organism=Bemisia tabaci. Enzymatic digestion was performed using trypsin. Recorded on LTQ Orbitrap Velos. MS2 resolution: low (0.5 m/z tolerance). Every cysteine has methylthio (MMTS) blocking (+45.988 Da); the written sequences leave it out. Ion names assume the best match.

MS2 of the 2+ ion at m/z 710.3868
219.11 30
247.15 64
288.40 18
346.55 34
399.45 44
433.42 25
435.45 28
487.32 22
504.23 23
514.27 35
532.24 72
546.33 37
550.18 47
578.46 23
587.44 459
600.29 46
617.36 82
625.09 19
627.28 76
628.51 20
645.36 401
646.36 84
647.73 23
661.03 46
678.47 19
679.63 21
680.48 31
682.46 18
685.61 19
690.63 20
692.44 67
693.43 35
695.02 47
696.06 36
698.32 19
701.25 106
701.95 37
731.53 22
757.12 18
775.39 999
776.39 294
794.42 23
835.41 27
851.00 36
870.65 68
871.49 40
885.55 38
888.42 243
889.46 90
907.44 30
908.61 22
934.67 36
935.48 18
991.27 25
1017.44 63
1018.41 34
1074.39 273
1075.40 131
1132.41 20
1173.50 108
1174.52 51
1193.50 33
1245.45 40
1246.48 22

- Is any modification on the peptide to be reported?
  No reportable modification.

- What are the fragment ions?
  219.11 (a2) | 247.15 (b2) | 504.23 (a5) | 514.27 (b5-H2O) | 550.18 (y4) | 587.44 (y10²⁺) | 617.36 (a6) | 627.28 (b6-H2O) | 645.36 (b6) | 646.36 (b6 13C) | 701.25 (precursor-H2O²⁺) | 775.39 (y6) | 776.39 (y6 13C) | 888.42 (y7) | 889.46 (y7 13C) | 1017.44 (y8) | 1018.41 (y8 13C) | 1074.39 (y9) | 1075.40 (y9 13C) | 1173.50 (y10) | 1174.52 (y10 13C) | 1245.45 (b11) | 1246.48 (b11 13C)

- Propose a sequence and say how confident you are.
  VFVGELPQDFLR (99%)